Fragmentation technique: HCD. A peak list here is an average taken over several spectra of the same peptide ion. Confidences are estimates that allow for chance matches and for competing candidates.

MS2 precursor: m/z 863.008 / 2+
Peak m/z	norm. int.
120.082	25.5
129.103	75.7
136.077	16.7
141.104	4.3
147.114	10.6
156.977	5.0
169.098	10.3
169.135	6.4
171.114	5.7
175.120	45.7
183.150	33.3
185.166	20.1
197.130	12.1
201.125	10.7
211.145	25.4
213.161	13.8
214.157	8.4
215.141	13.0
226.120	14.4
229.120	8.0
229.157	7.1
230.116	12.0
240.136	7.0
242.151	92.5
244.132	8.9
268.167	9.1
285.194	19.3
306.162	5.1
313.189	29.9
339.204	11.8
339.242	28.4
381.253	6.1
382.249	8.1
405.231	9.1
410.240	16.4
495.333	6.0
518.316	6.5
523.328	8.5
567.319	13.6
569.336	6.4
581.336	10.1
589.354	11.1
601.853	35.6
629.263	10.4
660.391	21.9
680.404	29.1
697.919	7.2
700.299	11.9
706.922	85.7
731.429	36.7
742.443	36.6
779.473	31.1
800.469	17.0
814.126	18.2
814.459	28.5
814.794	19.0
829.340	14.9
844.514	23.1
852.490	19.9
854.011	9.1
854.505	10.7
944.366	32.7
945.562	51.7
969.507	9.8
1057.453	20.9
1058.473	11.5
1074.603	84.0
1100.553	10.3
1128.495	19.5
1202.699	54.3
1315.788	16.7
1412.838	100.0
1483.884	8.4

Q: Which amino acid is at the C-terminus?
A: That is arginine (R).

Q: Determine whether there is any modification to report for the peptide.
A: Negative.

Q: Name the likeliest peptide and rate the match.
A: AGIAPIKETLAAAIVMR 0.99

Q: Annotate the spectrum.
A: [(141.10, "int AP-CO"), (169.10, "int AP"), (171.11, "int GI"), (175.12, "y(1)"), (183.15, "int PI-CO"), (185.17, "int IV-CO"), (197.13, "int TL-H2O"), (211.15, "int PI"), (213.16, "int IV"), (214.16, "a(3)"), (215.14, "int TL"), (242.15, "b(3)"), (285.19, "a(4)"), (306.16, "y(2)"), (313.19, "b(4)"), (339.20, "int GIAP"), (339.24, "int PIK"), (382.25, "a(5)"), (405.23, "y(3)"), (410.24, "b(5)"), (495.33, "a(6)"), (518.32, "y(4)"), (523.33, "b(6)"), (569.34, "int PIKET"), (589.35, "y(5)"), (601.85, "y(11)^2"), (660.39, "y(6)"), (697.92, "y(13)-H2O^2"), (706.92, "y(13)^2"), (731.43, "y(7)"), (742.44, "y(14)^2"), (844.51, "y(8)"), (854.01, "precursor-H2O^2"), (854.51, "precursor-NH3^2"), (945.56, "y(9)"), (1074.60, "y(10)"), (1202.70, "y(11)"), (1315.79, "y(12)"), (1412.84, "y(13)"), (1483.88, "y(14)")]

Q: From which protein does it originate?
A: Ribosomal RNA large subunit methyltransferase K/L (rlmL, P75864), residues 168 to 184.

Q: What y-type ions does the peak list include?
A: y1, y2, y3, y4, y5, y6, y7, y8, y9, y10, y11, y12, y13 and y14.